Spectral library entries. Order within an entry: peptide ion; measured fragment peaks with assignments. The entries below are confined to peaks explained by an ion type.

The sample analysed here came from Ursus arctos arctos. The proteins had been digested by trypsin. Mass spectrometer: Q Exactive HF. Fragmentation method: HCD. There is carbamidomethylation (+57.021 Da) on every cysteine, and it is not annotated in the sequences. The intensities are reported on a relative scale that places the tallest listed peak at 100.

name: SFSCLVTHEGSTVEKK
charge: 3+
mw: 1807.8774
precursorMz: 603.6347
207.1132[100] <a_2>
787.8972[35] <y_14 2+>
129.1026[20] <y_1-H2O>
1115.5708[18] <y_10>
235.1081[17] <b_2>
248.0703[14] <internal SC>
361.1547[13] <internal SCL>
1014.5236[13] <y_9>
275.2079[12] <y_2>
877.4636[11] <y_8>
664.3655[11] <y_12 2+>
748.4213[11] <y_7>
558.2897[8] <y_10 2+>
744.3822[8] <y_13 2+>
607.8235[7] <y_11 2+>
147.1131[7] <y_1>
1214.6410[6] <y_11>
507.7655[6] <y_9 2+>
778.8934[5] <y_14-H2O 2+>
130.0867[4] <y_1-NH3>
404.2514[4] <y_3>
274.1222[3] <internal CL>
246.1284[3] <internal CL-CO>
386.2399[3] <y_3-H2O>
239.1146[3] <internal TH>
460.2220[2] <internal SCLV>
322.1395[2] <b_3>
1327.7240[2] <y_12>
859.4525[2] <y_8-H2O>
133.0434[2] <C(cam) immonium>
257.1974[2] <y_2-H2O>
1097.5568[2] <y_10-H2O>
691.3978[2] <y_6>
END
Chance of being right: 99%